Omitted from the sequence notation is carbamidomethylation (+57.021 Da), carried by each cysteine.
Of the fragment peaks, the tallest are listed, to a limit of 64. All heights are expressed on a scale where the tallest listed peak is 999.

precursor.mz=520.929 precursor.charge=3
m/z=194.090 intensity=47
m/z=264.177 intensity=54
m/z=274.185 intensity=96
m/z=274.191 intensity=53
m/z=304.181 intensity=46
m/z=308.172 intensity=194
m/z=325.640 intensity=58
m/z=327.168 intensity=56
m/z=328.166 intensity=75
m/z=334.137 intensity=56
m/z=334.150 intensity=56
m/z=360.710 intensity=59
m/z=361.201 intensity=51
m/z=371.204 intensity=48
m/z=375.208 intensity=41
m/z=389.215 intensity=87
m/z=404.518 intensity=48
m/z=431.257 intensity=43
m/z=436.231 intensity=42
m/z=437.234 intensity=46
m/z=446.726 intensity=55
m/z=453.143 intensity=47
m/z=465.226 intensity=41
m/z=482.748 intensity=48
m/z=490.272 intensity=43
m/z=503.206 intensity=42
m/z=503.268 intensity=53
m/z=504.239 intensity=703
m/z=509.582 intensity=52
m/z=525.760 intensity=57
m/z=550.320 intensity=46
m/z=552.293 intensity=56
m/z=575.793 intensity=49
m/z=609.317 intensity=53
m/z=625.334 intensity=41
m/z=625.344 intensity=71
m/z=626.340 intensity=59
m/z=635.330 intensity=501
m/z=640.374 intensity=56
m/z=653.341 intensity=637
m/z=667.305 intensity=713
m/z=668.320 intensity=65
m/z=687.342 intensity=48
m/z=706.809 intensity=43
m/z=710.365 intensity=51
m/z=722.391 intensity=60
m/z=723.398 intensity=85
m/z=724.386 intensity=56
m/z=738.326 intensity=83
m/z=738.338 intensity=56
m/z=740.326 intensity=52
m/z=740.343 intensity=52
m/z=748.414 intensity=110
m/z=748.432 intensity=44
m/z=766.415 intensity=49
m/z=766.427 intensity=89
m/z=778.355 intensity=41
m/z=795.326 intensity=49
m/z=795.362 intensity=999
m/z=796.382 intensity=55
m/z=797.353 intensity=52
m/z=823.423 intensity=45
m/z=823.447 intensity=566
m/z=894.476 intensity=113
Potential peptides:
1. VAHPFTIGAYDDVR	very strong, 99%
PTMs: none
Molecular formula: C71H105N19O21
Cleavages seen: 9 of 13
From protein: Metal-dependent carboxypeptidase (NEF87_003064, A0ABY6HTE0)
Protein's organism: Candidatus Lokiarchaeum
What each peak is: 274.19 y2, 308.17 b3, 325.64 y5-NH3++, 327.17 b6++, 334.15 y5++, 371.20 y3-H2O, 389.22 y3, 504.24 y4, 552.29 b5, 625.34 a6, 635.33 b6-H2O, 653.34 b6, 667.31 y5, 738.34 y6, 748.41 b7-H2O, 766.43 b7, 795.36 y7, 823.45 b8, 894.48 b9

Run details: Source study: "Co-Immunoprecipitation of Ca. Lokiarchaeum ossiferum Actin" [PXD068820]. The sample derives from Candidatus Lokiarchaeum ossiferum. The study asks which proteins interact with the archaeal actin homologue (Lokiactin) in the Asgard archaeon Candidatus Lokiarchaeum ossiferum, as part of work on actin-dependent protrusion dynamics and crawling motility. Formaldehyde-crosslinked enrichment cultures were lysed, and Lokiactin complexes were immunoprecipitated with an anti-Lokiactin antibody, with IgG beads as the negative control, in replicate pull-downs. Sample conditions: material: formaldehyde-crosslinked cell lysate; treatment: anti-Lokiactin antibody pull-down; extract: immunoprecipitation, on-bead digest. Cleavage enzyme: trypsin. The data come from timsTOF HT.